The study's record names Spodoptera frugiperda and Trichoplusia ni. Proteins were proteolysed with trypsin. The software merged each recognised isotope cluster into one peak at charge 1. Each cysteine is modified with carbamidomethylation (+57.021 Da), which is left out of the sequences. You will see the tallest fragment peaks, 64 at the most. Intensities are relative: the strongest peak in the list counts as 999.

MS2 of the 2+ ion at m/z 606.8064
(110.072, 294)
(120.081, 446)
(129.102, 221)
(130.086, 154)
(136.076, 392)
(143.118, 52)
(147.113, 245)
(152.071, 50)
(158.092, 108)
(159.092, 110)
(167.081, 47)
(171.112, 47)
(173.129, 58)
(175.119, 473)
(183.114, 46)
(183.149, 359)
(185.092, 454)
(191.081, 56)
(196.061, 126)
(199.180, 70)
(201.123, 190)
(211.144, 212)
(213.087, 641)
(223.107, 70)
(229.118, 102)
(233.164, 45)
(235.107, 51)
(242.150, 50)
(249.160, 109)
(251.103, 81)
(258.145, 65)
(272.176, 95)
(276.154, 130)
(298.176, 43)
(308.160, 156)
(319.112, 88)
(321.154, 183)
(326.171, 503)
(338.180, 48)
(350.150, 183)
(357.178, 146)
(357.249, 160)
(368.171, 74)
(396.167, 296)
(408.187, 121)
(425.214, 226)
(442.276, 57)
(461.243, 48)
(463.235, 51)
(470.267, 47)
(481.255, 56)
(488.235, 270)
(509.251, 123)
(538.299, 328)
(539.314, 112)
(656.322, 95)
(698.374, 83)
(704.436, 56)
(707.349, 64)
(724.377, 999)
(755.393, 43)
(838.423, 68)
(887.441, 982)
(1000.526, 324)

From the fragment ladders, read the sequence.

The precursor m/z of 606.8064 at charge 2+ translates to a neutral mass of 1211.598 Da.

y series | from C-terminus | start H2O + H+ (19.018):
y1 175.119: +156.101 = R
y2 338.180: +163.061 = Y
y3 425.214: +87.034 = S
y4 538.299: +113.085 = L/I
y5 724.377: +186.078 = W
y6 887.441: +163.064 = Y
y7 1000.526: +113.085 = L/I
End of the y ladder to MH+: 212.08 = a gap, perhaps D + P

b fragments, read from the N-terminus, starting with one proton (1.007):
b2 213.087: +212.080 = a gap, perhaps D + P
b3 326.171: +113.084 = L/I

That gives <212.080>LYWLSYR; these steps do not settle the rest. L stands for leucine or isoleucine, which have the same mass.

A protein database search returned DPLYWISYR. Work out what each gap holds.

DP weighs 212.080, for the gap of 212.080.
The whole peptide comes to 1211.598 Da, against 1211.598 measured.

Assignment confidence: very strong, 99%
Peak annotations:
175.119 → y1
338.180 → y2
425.214 → y3
538.299 → y4
724.377 → y5
887.441 → y6
1000.526 → y7
213.087 → b2
326.171 → b3
158.092 → y1-NH3
321.154 → y2-NH3
408.187 → y3-NH3
707.349 → y5-NH3
308.160 → b3-H2O
185.092 → a2
298.176 → a3
173.129 → int IS-CO
183.114 → int IS-H2O
183.149 → int PL-CO
201.123 → int IS
211.144 → int PL
223.107 → int SY-CO
251.103 → int SY
350.150 → int YW
463.235 → int LYW
136.076 → imm. Y
159.092 → imm. W